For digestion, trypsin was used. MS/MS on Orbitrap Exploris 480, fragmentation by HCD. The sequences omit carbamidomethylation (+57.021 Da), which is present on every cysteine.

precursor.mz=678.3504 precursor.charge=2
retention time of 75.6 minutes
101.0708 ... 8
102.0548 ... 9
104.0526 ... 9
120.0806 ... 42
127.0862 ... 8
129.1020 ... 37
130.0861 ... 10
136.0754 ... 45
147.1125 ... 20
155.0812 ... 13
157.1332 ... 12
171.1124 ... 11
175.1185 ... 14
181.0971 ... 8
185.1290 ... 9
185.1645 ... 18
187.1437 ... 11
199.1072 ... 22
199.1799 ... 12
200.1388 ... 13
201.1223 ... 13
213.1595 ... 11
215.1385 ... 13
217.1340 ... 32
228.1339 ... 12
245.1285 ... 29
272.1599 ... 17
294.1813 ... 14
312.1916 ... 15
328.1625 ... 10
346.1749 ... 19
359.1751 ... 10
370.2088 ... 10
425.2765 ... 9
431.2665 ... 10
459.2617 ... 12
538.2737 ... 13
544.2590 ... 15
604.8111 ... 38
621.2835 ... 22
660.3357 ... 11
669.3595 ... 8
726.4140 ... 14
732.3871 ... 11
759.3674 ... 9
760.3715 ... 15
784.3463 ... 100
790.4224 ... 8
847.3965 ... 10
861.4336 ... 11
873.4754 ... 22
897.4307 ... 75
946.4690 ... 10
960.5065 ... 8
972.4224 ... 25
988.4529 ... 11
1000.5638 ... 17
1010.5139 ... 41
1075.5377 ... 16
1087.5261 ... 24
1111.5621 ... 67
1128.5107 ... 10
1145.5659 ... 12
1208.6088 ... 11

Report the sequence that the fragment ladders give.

With m/z 678.3504 and charge 2+, the precursor has a neutral mass of 1354.686 Da.

From the C-terminus, the y series, with water plus one proton (19.018) as its origin:
y1 175.1185: +156.1007 = R
y? 621.2835: +446.1650 = a gap, left open
y? 784.3463: +163.0628 = Y
y? 897.4307: +113.0844 = L/I
y? 1010.5139: +113.0832 = L/I
y? 1111.5621: +101.0482 = T
y? 1208.6088: +97.0467 = P
Remainder from the last y ion to MH+: 147.08 = F

Here is the b series, read from the N-terminus and starting from a proton (1.007):
b2 245.1285: +244.1212 = a gap, perhaps F + P, or L/I + M
b3 346.1749: +101.0464 = T
b4 459.2617: +113.0868 = L/I

That gives FPTLLY[446.1650 Da]R; these steps do not settle the rest. L stands for leucine or isoleucine, which have the same mass.

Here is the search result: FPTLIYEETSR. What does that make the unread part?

446.1650 = EETS (calculated 446.165)
Its calculated mass is 1354.677 Da, and the precursor gives 1354.686.

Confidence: fairly confident
Marked peaks: y6 784.3463 | y7 897.4307 | y9 1111.5621 | imm(Y) 136.0754 | imm(F) 120.0806 | y8 1010.5139 | y10^2 604.8111 | a2 217.1340 | b2 245.1285 | int PT 199.1072 | y5 621.2835 | b3 346.1749 | int PTL 312.1916 | y1 175.1185 | int PTL-H2O 294.1813 | int TL 215.1385 | b4 459.2617 | int PT-CO 171.1124 | int TL-CO 187.1437 | y10 1208.6088 | a4 431.2665 | b3-H2O 328.1625 | int PTLI 425.2765 | imm(E) 102.0548 | int PT-H2O 181.0971